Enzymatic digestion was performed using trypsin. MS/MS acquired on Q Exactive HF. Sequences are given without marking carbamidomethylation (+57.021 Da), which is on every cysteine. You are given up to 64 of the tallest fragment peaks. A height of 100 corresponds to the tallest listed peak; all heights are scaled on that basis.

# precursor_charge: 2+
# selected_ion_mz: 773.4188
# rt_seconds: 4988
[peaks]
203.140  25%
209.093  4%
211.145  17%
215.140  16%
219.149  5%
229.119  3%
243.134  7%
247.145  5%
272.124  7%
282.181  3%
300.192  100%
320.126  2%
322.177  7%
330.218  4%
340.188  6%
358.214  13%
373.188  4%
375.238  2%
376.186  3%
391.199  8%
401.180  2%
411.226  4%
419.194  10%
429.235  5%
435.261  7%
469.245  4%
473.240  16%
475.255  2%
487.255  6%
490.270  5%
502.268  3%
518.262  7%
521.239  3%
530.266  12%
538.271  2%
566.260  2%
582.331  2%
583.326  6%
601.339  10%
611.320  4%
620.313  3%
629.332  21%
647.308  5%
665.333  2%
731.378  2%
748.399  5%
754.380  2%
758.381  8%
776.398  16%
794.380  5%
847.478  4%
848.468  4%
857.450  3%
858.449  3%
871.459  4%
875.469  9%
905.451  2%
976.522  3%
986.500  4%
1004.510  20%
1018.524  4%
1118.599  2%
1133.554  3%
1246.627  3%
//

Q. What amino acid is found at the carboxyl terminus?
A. Leucine or isoleucine (L/I)

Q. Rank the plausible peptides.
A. EIPLFN[+0.9840]GVFVEPAL - high

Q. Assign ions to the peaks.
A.
203.140,y2
300.192,y3
429.235,y4
243.134,b2
340.188,b3
871.459,b8
1018.524,b9
1246.627,b11
282.181,y3-H2O
411.226,y4-H2O
322.177,b3-H2O
435.261,b4-H2O
582.331,b5-H2O
754.380,b7-H2O
215.140,a2
272.124,internal-N[+0.9840]GV
320.126,internal-FN[+0.9840]G
358.214,internal-PLF
376.186,internal-LFN[+0.9840]
419.194,internal-FN[+0.9840]GV
473.240,internal-PLFN[+0.9840]
475.255,internal-VFVE
530.266,internal-PLFN[+0.9840]G
629.332,internal-PLFN[+0.9840]GV

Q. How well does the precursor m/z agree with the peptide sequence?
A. The theoretical m/z is 773.4136, which gives an error of +6.7 ppm.

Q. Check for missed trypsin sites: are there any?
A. Missed cleavages: none.